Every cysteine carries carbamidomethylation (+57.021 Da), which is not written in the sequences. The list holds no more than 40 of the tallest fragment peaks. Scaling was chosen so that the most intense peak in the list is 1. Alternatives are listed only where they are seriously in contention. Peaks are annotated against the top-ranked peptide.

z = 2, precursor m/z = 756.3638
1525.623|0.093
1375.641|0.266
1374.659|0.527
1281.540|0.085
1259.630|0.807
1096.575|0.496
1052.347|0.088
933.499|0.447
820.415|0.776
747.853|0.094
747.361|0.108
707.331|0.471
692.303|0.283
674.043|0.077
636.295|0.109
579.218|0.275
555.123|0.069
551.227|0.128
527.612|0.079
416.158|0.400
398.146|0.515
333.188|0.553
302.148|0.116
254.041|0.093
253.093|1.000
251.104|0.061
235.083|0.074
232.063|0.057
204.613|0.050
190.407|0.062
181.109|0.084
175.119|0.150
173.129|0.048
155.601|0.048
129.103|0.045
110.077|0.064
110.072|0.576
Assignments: 175.119 = y1 +R, 333.188 = y3 +GT, 636.295 = y6 +TSD, 707.331 = y7 +A, 820.415 = y8 +I, 933.499 = y9 +I, 1096.575 = y10 +Y, 1259.630 = y11 +Y, 1374.659 = y12 +D, 253.093 = b2 +HD, 416.158 = b3 +Y, 579.218 = b4 +Y, 692.303 = b5 +I, 235.083 = b2-18, 398.146 = b3-18, 551.227 = a4, 747.361 = prec-18(2+), 747.853 = prec-17(2+), 110.072 = immonium H
First choice: HDYYIIATSDGTR, 99%
Modified residues: none
Error: +5.2 ppm
Protein match: Ephrin-B3 (EFNB3, Q15768)
Organism: Homo sapiens
Measured neutral mass: 1510.713 Da
Order not shown by the fragments: T8-D10, G11-T12

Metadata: The sample comes from Homo sapiens. The technique used to fragment the peptides was HCD.